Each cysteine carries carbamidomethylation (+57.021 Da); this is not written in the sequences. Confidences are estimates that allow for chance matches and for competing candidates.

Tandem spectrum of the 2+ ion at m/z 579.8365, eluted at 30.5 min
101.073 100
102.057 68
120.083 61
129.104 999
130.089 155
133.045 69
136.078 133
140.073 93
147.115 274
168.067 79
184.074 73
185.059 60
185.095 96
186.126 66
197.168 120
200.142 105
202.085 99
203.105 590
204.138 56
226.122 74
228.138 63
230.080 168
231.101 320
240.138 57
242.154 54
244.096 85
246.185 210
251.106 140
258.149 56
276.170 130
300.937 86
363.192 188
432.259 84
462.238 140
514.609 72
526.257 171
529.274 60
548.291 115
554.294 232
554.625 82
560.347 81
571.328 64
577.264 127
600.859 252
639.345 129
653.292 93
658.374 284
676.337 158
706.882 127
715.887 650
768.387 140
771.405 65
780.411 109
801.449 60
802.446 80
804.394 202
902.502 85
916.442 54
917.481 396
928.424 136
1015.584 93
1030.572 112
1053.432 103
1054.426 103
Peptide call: KIIQVDGETR (good, 90%)
Mods: none
Monoisotopic mass: 1157.6404 Da
Mass error: +15.5 ppm
Matched intensity: 16%
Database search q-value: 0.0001
From protein: DNA-binding protein (CKN69_10545, A0A7Z8CXD5)
Position in protein: 275-284
Species: Carnobacterium divergens
Neutral mass: 1157.658 Da
Identified fragments: [(276.170, "y2"), (462.238, "y4"), (577.264, "y5"), (676.337, "y6"), (804.394, "y7"), (917.481, "y8"), (1030.572, "y9"), (571.328, "precursor-NH3^2"), (101.073, "Q immonium"), (102.057, "E immonium")]

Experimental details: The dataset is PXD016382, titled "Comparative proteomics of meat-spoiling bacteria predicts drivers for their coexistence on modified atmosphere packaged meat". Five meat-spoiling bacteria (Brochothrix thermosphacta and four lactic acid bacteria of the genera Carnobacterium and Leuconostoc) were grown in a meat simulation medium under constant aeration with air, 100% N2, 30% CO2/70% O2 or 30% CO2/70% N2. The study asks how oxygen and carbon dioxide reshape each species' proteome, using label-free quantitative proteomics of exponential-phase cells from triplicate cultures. The digestion used trypsin. The instrument was Q Exactive HF-X, and the fragmentation method was HCD.